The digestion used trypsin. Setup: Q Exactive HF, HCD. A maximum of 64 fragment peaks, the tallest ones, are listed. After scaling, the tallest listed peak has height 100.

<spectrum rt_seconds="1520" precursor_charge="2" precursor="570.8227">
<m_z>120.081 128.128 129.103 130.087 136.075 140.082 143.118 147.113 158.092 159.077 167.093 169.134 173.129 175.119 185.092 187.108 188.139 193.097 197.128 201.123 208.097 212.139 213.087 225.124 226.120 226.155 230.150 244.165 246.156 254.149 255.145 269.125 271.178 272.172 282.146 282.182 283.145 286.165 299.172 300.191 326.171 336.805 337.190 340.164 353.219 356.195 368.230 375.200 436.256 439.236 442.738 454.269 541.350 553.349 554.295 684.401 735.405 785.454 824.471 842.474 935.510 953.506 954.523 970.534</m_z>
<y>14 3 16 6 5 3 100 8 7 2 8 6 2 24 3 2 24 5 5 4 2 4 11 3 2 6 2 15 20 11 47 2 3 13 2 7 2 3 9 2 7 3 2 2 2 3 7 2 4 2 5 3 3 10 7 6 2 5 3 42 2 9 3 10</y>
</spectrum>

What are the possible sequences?
(+57.02)-LQGTLPVEAR
Match confidence: fairly high

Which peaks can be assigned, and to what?
143.118 (a1), 158.092 (y1-NH3), 159.077 (GT internal), 169.134 (PV-CO internal), 175.119 (y1), 197.128 (PV internal), 246.156 (y2), 271.178 (a2), 282.146 (b2-NH3), 286.165 (y5(2+)), 299.172 (b2), 326.171 (PVE internal), 356.195 (b3), 375.200 (y3), 439.236 (b4-H2O), 554.295 (y5-NH3), 684.401 (y6), 785.454 (y7), 824.471 (y8-H2O), 842.474 (y8), 953.506 (y9-NH3), 970.534 (y9)

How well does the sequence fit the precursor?
+0.9 ppm, based on a calculated m/z of 570.8222.